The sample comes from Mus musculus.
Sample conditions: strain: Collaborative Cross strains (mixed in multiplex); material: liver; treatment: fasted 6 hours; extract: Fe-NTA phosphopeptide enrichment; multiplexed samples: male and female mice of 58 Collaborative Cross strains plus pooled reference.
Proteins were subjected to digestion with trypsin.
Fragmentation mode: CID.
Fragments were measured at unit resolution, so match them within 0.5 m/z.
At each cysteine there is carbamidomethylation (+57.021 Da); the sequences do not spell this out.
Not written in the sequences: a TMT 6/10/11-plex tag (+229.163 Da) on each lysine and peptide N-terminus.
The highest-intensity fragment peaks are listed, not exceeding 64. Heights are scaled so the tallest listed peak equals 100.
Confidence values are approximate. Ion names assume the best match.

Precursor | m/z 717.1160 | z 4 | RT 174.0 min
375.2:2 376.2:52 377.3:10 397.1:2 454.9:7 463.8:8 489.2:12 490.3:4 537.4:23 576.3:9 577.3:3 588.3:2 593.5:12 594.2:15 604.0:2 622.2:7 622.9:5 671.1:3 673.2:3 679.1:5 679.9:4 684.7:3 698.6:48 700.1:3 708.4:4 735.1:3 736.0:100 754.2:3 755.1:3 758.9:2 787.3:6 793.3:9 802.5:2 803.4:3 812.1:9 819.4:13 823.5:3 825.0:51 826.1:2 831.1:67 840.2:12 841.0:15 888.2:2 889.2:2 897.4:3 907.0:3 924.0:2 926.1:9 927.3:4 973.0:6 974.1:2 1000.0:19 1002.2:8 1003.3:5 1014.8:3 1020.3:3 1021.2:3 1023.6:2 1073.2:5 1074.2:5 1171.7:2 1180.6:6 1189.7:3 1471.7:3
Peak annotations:
y1 +K 376.2
y2 +I 489.2
y3 +S 576.3
y10^2 698.6
y11^2 +L 755.1
y12^2 +N 812.1
y13^2 +G 840.2
b1 +S(ph) 397.1
b4 +PPY 754.2
b6 +TA 926.1
b7 +F 1073.2
b7^2 537.4
b11^2 736.0
b15^2 973.0
b16^2 +T 1023.6
y1 M+1 377.3
y2 M+1 490.3
y3 M+1 577.3
b6 M+1 927.3
Peptide: S(ph)PPYTAFLGNLPYDVTEDSIK
Estimated probability: 55%
Alternatives: SPPY(ph)TAFLGNLPYDVTEDSIK (40%)
Protein match: Eukaryotic translation initiation factor 4B (Eif4b, Q8BGD9); Organism: Mus musculus; Precursor neutral mass: 2864.435 Da